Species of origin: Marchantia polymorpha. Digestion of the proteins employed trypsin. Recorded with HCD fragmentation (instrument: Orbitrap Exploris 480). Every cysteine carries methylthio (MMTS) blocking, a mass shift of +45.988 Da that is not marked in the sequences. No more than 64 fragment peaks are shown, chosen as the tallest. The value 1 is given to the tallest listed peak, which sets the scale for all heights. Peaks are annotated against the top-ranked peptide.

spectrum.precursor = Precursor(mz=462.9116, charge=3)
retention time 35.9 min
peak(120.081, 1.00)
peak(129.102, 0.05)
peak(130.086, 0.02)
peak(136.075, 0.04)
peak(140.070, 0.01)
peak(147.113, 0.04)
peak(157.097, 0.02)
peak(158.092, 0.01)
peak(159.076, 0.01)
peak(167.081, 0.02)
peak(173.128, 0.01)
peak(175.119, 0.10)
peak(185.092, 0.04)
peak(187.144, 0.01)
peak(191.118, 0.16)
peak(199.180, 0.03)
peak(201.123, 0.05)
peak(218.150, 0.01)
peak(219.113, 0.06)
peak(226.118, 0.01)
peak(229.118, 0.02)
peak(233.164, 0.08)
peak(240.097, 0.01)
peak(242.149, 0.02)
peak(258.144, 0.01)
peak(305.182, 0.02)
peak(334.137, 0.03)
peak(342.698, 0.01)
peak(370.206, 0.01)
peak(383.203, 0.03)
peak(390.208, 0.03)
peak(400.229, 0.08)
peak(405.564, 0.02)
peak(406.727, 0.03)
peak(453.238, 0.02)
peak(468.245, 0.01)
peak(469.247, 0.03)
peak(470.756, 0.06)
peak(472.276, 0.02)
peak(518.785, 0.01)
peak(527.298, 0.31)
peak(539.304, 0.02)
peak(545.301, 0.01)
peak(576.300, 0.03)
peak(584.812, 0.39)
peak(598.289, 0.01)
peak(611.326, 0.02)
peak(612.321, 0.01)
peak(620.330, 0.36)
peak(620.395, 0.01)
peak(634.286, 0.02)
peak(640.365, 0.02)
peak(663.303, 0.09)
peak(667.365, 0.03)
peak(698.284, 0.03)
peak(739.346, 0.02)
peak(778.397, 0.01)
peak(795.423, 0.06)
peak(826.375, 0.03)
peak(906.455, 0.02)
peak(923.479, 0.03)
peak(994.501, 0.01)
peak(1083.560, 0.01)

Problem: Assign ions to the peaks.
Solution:
  175.12 y1
  400.23 y3
  342.70 y5^2
  406.73 y6^2
  470.76 y7^2
  527.30 y8^2
  584.81 y9^2
  390.21 y9^3
  620.33 y10^2
  219.11 b2
  334.14 b3
  158.09 y1-17
  383.20 y3-17
  539.30 y4-17
  667.37 y5-17
  795.42 y6-17
  923.48 y7-17
  518.79 y8-17^2
  576.30 y9-17^2
  611.33 y10-18^2
  598.29 b10-17^2
  191.12 a2
  201.12 internal DL-28
  226.12 internal PQ
  229.12 internal DL
  242.15 internal LQ
  370.21 internal LQQ
  120.08 immonium F

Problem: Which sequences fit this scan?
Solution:
1. FADLQQQRPQR (confidence 0.99)